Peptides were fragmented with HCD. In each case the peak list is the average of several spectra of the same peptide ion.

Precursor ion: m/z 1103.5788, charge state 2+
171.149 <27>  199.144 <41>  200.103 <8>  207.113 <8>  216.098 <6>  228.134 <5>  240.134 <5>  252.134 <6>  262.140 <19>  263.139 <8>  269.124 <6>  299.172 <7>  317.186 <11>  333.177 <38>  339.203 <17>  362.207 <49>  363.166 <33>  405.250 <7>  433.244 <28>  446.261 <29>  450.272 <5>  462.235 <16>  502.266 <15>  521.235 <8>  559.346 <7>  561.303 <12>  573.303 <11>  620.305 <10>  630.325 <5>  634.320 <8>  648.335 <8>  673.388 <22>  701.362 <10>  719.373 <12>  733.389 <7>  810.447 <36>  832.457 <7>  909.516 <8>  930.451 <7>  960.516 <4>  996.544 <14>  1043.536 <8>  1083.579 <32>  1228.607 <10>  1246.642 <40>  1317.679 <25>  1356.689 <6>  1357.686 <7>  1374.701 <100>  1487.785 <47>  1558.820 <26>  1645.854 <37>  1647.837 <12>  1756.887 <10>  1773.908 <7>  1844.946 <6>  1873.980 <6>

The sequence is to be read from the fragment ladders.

The precursor is at m/z 1103.5788, its charge is 2+, and its neutral mass is 2205.143 Da.

y series, reading in from the C-terminus, initial value water plus a proton (19.018):
y2 262.140: +243.122 = maybe D + K, or R + S; order not shown
y3 333.177: +71.037 = A
y4 446.261: +113.084 = L/I
y5 559.346: +113.085 = L/I
y6 673.388: +114.042 = N
y7 810.447: +137.059 = H
y8 909.516: +99.069 = V
y9 996.544: +87.028 = S
y10 1083.579: +87.035 = S
y11 1246.642: +163.063 = Y
y12 1317.679: +71.037 = A
y13 1374.701: +57.022 = G
y14 1487.785: +113.084 = L/I
y15 1558.820: +71.035 = A
y16 1645.854: +87.034 = S
y17 1773.908: +128.054 = Q
y18 1844.946: +71.038 = A
Last y ion to MH+: 361.20 = an unassigned stretch

b series, N-terminal residue first, counted from a proton (1.007):
b2 199.144: +198.137 = a gap consistent with V + V
b3 362.207: +163.063 = Y
b4 433.244: +71.037 = A
b5 561.303: +128.059 = Q
b6 648.335: +87.032 = S
b7 719.373: +71.038 = A
b8 832.457: +113.084 = L/I
b 960.516: +128.059 = maybe Q, or A + G; order not shown
b 1873.980: +913.464 = an unassigned stretch
The last b ion falls 314.16 short of MH+ minus water, which corresponds to maybe K + W; order not shown

Sequence with mass gaps: <198.137>YAQSALGAYSSVHNLLA<243.122>. Mass does not tell L from I, so L stands for either.

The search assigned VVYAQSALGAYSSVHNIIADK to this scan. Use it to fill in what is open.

- VV: calculated 198.137, observed 198.137
- DK: calculated 243.122, observed 243.122
Its calculated mass is 2205.143 Da, and the precursor gives 2205.143.

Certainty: 99%
Peak assignments: 171.149: a2, 199.144: b2, 200.103: internal AQ, 216.098: internal QS, 228.134: internal NI, 262.140: y2, 263.139: internal VY, 333.177: y3, 362.207: b3, 363.166: internal YAQ, 405.250: a4, 433.244: b4, 446.261: y4, 462.235: internal VYAQ, 559.346: y5, 561.303: b5, 630.325: b6-H2O, 648.335: b6, 673.388: y6, 701.362: b7-H2O, 719.373: b7, 810.447: y7, 832.457: b8, 909.516: y8, 960.516: b10, 996.544: y9, 1083.579: y10, 1246.642: y11, 1317.679: y12, 1356.689: y13-H2O, 1357.686: y13-NH3, 1374.701: y13, 1487.785: y14, 1558.820: y15, 1645.854: y16, 1756.887: y17-NH3, 1773.908: y17, 1844.946: y18, 1873.980: b18